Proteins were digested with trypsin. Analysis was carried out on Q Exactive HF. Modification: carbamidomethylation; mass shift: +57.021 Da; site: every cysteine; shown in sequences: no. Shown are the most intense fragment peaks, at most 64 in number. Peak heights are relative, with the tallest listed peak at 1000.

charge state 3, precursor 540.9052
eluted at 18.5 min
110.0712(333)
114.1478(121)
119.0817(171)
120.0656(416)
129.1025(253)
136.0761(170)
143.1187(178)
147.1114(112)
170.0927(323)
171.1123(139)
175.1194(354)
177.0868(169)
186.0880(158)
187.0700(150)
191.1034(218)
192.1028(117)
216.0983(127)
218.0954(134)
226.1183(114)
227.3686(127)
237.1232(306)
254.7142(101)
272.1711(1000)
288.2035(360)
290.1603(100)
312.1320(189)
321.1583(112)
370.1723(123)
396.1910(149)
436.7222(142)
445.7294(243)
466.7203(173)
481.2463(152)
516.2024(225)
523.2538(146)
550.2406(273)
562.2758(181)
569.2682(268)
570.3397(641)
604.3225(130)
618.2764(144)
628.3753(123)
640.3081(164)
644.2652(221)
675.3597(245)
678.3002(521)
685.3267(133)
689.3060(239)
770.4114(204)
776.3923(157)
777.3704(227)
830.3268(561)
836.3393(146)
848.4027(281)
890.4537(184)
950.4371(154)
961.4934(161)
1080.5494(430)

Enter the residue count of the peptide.
Residue count: 14.

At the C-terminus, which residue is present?
Arginine (R).

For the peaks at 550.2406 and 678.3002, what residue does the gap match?
The gap comes to 128.0596. The residue that fits is glutamine (Q), residue mass 128.0586.

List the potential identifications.
RDEDAGEGIQCSQR
Confidence: 99%

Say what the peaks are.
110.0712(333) none
114.1478(121) none
119.0817(171) none
120.0656(416) none
129.1025(253) none
136.0761(170) none
143.1187(178) none
147.1114(112) none
170.0927(323) none
171.1123(139) none
175.1194(354) y1
177.0868(169) none
186.0880(158) none
187.0700(150) none
191.1034(218) none
192.1028(117) none
216.0983(127) none
218.0954(134) none
226.1183(114) none
227.3686(127) none
237.1232(306) none
254.7142(101) none
272.1711(1000) none
288.2035(360) none
290.1603(100) none
312.1320(189) none
321.1583(112) none
370.1723(123) none
396.1910(149) y6++
436.7222(142) none
445.7294(243) none
466.7203(173) none
481.2463(152) none
516.2024(225) b4
523.2538(146) none
550.2406(273) y4
562.2758(181) none
569.2682(268) none
570.3397(641) none
604.3225(130) none
618.2764(144) none
628.3753(123) none
640.3081(164) none
644.2652(221) b6
675.3597(245) none
678.3002(521) y5
685.3267(133) none
689.3060(239) none
770.4114(204) none
776.3923(157) none
777.3704(227) none
830.3268(561) b8
836.3393(146) none
848.4027(281) y7
890.4537(184) none
950.4371(154) none
961.4934(161) none
1080.5494(430) none

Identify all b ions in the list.
b4, b6 and b8.

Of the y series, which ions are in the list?
y1, y4, y5, y6 and y7.

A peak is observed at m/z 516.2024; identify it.
You are looking at b4 at m/z 516.2024, which corresponds to the first 4 residues (RDED), charge 1+.